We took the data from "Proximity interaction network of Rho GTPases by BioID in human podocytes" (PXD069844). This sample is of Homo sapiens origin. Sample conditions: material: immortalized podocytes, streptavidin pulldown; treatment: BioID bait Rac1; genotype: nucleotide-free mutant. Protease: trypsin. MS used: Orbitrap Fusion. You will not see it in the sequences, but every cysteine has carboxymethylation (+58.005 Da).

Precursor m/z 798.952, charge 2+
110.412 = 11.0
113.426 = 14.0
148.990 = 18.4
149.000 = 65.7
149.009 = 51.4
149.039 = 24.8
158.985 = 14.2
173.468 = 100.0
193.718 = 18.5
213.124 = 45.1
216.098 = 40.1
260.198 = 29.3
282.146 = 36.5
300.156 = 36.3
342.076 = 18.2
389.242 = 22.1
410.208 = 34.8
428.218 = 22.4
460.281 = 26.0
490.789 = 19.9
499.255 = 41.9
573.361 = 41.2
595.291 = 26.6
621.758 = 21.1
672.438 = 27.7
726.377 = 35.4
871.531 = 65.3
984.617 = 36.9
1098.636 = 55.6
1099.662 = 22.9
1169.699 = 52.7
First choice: [Formyl]-LASQANIAQVLAELK - fairly high
Modifications: formylation on the N-terminus
Calculated mass: 1595.8883 Da
Share of listed intensity explained: 58%
Cleavages seen: 11 of 14
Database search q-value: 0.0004
Observed mass: 1595.889 Da
Residues the ladder does not order: L1-A2, A8-Q9, L14-K15
Ions assigned: 871.53 y8; 1169.70 y11; 213.12 b2; 499.26 b5; 573.36 y5; 216.10 internal-SQ; 984.62 y9; 282.15 b3-H2O; 300.16 b3; 726.38 b7; 410.21 b4-H2O; 260.20 y2; 672.44 y6; 595.29 b6-H2O; 460.28 y4; 428.22 b4; 389.24 y3